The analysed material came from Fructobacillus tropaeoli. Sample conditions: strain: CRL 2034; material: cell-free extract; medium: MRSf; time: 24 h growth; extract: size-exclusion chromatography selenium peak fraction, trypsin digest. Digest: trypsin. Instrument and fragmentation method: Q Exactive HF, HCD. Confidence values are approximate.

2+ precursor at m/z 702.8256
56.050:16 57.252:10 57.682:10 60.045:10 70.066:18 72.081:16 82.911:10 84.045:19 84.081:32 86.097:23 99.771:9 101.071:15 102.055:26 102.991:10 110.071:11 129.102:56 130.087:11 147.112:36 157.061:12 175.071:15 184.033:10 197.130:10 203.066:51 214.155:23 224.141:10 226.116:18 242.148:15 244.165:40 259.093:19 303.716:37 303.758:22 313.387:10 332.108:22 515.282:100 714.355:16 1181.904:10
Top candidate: SDEESQTIPSSPK, 90%
Modified residues: none
Error: -3.5 ppm
Backbone bonds with an ion: 5 of 12
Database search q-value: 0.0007
Species: Fructobacillus tropaeoli
Residues whose order the peaks leave open: S1-D2, E4-I8, P9-S11
Assigned peaks:
147.11: y1+
244.17: y2+
515.28: y5+
203.07: b2+
332.11: b3+
129.10: y1-H2O+
130.09: y1-NH3+
60.05: a1+
175.07: a2+
259.09: int EE
70.07: Imm-P
84.05: Imm-E-H2O
84.08: Imm-K-NH3
86.10: Imm-L/I
101.07: Imm-Q
102.06: Imm-E